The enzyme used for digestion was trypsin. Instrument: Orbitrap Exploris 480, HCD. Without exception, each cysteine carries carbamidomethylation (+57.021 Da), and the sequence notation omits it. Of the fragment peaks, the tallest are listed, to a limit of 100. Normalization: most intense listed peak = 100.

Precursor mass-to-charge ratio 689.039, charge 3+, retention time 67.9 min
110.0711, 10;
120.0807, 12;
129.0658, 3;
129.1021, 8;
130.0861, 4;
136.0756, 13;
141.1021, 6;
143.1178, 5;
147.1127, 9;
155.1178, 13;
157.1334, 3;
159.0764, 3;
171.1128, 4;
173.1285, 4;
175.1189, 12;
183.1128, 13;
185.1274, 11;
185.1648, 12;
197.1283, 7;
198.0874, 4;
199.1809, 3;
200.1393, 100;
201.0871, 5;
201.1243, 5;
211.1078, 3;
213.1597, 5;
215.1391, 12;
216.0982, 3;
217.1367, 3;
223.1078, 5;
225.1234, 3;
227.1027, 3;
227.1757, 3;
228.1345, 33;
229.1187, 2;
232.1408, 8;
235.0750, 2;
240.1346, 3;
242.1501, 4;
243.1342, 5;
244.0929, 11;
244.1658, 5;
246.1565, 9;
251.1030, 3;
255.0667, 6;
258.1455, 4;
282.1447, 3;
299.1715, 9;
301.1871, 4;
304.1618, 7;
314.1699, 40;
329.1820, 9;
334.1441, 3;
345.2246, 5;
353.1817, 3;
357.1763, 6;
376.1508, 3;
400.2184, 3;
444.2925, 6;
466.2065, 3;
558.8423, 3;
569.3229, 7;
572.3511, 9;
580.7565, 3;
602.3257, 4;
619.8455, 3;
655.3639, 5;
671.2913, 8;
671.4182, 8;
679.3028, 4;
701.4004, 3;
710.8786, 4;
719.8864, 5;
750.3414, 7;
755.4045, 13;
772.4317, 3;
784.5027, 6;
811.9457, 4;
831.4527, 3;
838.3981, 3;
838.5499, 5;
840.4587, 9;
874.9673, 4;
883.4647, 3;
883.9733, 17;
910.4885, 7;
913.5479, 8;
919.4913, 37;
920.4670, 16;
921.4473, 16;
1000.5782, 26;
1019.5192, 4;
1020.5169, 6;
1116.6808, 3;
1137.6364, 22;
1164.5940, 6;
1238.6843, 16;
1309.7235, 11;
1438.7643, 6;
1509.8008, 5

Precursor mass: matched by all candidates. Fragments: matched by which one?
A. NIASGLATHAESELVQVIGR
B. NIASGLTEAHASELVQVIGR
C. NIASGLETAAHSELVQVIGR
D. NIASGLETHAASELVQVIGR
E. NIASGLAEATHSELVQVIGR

Option E, NIASGLAEATHSELVQVIGR. Matching b and y ions: 19 for A, 17 for B, 19 for C, 17 for D and 25 for E.

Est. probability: 0.99
Peak identities: y1 at 175.1189, y2 at 232.1408, y3 at 345.2246, y4 at 444.2925, y5 at 572.3511, y6 at 671.4182, y7 at 784.5027, y8 at 913.5479, y9 at 1000.5782, y10 at 1137.6364, y10²⁺ at 569.3229, y11 at 1238.6843, y11²⁺ at 619.8455, y12 at 1309.7235, y12²⁺ at 655.3639, y13 at 1438.7643, y13²⁺ at 719.8864, y14 at 1509.8008, y14²⁺ at 755.4045, y15²⁺ at 811.9457, y16²⁺ at 840.4587, y17²⁺ at 883.9733, y18²⁺ at 919.4913, b2 at 228.1345, b3 at 299.1715, y13-H2O²⁺ at 710.8786, y16-H2O²⁺ at 831.4527, y17-H2O²⁺ at 874.9673, y18-H2O²⁺ at 910.4885, b2-NH3 at 211.1078, b3-NH3 at 282.1447, a2 at 200.1393, GL-CO internal at 143.1178, IA-CO internal at 157.1334, AS internal at 159.0764, GL internal at 171.1128, IA internal at 185.1274, LV-CO internal at 185.1648, ASG-H2O internal at 198.0874, AE internal at 201.0871, LV internal at 213.1597, EL-CO internal at 215.1391, ASG internal at 216.0982, EL-H2O internal at 225.1234, SGL-H2O internal at 240.1346, GLA internal at 242.1501, EL internal at 243.1342, SGL internal at 258.1455, LAE internal at 314.1699, IASG internal at 329.1820, immonium H at 110.0711